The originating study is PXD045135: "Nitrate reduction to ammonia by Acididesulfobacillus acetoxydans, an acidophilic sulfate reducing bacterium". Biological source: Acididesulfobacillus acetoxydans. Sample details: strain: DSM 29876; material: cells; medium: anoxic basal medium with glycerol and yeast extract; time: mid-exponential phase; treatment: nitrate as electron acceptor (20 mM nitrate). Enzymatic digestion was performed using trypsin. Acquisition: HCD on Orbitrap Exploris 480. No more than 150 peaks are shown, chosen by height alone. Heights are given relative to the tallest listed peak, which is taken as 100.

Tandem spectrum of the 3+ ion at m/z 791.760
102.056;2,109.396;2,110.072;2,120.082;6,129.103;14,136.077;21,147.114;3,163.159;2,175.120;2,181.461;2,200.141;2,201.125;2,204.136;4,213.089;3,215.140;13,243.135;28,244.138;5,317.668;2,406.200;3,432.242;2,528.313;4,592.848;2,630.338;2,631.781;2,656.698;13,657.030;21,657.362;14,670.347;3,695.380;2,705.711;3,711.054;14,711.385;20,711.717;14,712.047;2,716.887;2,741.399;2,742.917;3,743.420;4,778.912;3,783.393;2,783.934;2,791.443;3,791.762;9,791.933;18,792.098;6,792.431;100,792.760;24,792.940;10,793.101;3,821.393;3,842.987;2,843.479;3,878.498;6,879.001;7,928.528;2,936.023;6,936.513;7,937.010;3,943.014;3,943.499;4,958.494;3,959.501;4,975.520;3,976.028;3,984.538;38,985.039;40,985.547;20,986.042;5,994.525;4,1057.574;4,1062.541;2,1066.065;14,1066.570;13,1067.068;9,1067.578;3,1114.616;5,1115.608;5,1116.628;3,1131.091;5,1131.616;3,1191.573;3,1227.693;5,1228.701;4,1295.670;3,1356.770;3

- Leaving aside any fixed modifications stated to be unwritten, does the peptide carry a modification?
  Nope.

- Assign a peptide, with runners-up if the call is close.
    LEYPDASLKELGEMLRPQVGK - very high, 99%

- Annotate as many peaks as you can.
  147.114 y1
204.136 y2
528.313 y5
928.528 y8
1057.574 y9
1114.616 y10
1227.693 y11
742.917 y13^2
842.987 y15^2
878.498 y16^2
936.023 y17^2
984.538 y18^2
656.698 y18^3
1066.065 y19^2
711.054 y19^3
243.135 b2
406.200 b3
630.338 b11^2
129.103 y1-H2O
670.347 y12-NH3^2
975.520 y18-H2O^2
215.140 a2
791.762 p^3
201.125 int SL
213.089 int PD
102.056 immonium E
136.077 immonium Y
244.138 b2 M+1
657.030 y18^3 M+1
657.362 y18^3 M+2
711.385 y19^3 M+1
711.717 y19^3 M+2
712.047 y19^3 M+3
743.420 y13^2 M+1
792.098 p^3 M+1
879.001 y16^2 M+1
976.028 y18-H2O^2 M+1
985.039 y18^2 M+1
985.547 y18^2 M+2
986.042 y18^2 M+3
1066.570 y19^2 M+1
1067.068 y19^2 M+2
1067.578 y19^2 M+3
1228.701 y11 M+1